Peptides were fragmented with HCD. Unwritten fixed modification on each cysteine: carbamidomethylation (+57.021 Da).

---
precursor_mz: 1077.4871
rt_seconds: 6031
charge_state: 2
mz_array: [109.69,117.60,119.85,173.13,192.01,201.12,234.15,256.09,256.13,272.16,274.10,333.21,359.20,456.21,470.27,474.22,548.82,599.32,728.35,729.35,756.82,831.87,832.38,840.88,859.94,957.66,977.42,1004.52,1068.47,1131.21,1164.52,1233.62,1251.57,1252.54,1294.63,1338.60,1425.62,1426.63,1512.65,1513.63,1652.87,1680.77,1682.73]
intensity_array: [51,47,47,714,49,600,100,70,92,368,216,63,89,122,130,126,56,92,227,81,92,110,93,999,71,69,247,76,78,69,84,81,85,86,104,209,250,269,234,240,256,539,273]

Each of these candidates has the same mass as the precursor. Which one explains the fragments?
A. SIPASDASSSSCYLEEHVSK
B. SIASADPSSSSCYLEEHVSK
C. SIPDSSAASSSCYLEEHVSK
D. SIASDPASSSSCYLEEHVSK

Answer: D
Matched b and y ions: 16 for A, 18 for B, 14 for C and 21 for D.

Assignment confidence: 99%
Fragment ions: 173.13 (a2) | 201.12 (b2) | 234.15 (y2) | 256.09 (int ASD-H2O) | 256.13 (int PAS) | 272.16 (b3) | 274.10 (int ASD) | 333.21 (y3) | 359.20 (b4) | 456.21 (b5-H2O) | 470.27 (y4) | 474.22 (b5) | 599.32 (y5) | 728.35 (y6) | 729.35 (b8) | 756.82 (y13++) | 831.87 (y15-H2O++) | 832.38 (y15-NH3++) | 840.88 (y15++) | 977.42 (y18++) | 1004.52 (y8) | 1068.47 (prec-H2O++) | 1164.52 (y9) | 1251.57 (y10) | 1338.60 (y11) | 1425.62 (y12) | 1426.63 (b14) | 1512.65 (y13) | 1680.77 (y15)